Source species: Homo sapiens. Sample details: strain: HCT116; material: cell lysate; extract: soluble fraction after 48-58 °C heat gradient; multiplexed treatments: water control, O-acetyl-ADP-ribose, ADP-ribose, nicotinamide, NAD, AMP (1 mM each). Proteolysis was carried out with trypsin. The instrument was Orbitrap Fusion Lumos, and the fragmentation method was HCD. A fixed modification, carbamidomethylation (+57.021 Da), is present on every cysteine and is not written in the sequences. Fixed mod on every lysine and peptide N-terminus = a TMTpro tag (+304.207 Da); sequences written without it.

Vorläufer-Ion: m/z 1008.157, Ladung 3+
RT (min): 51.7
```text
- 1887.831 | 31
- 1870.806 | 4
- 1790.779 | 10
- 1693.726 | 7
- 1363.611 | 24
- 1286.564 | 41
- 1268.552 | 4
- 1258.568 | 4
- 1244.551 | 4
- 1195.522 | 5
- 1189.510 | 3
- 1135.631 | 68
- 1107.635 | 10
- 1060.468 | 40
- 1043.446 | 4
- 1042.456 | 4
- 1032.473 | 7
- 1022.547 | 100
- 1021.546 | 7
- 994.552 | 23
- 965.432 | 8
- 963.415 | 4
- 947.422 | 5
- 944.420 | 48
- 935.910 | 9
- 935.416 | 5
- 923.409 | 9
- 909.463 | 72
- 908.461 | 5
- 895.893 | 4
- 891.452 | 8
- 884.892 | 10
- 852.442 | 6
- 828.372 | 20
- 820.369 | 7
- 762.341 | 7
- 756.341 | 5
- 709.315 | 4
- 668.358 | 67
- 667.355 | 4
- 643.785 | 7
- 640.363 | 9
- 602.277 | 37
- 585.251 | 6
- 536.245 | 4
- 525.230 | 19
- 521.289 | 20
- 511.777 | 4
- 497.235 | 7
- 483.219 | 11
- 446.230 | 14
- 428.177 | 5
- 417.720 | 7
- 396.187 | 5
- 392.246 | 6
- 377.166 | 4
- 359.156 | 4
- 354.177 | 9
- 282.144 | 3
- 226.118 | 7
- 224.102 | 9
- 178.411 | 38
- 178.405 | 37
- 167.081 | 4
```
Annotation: y3 +QET (377.166); y5 +PQ (602.277); y7 +PE (828.372); y8 +H (965.432); y8^2 (483.219); y10 +TE (1195.522); y12 +PA (1363.611); y15 +SNE (1693.726); y16 +P (1790.779); y16^2 (895.893); y17 +P (1887.831); y17^2 (944.420); b1 +S (392.246); b2 +E (521.289); b3 +F (668.358); b5 +PS (852.442); b6 +G (909.463); b7 +L (1022.547); b8 +I (1135.631); y3-H2O (359.156); y5-NH3 (585.251); y8-H2O (947.422); y17-NH3 (1870.806); y17-H2O^2 (935.416); y17-NH3^2 (935.910); b6-H2O (891.452); a3 (640.363); a7 (994.552); a8 (1107.635); internal PQ (226.118); internal PPS (282.144); internal PQQ (354.177); internal PPSN (396.187); internal PSNE (428.177); internal PPSNE (525.230); internal PATEH (536.245); internal PEPQQE (709.315)
Call: SEFPSGLIPPSNEPATEHPEPQQET, probability 0.99
PTMs: only the fixed ones
Elemental formula: C126[13C]7H201N31[15N]2O47
Explained intensity: 70%
Source protein: Melanoma inhibitory activity protein 2 (MIA2, Q96PC5)
Residues: 1388-1412
Taxon: Homo sapiens
Measured neutral mass: 3021.449 Da
Residues whose order the peaks leave open: P4-S5, S11-E13, P14-A15, T16-E17, P19-E20, P21-Q22, Q23-T25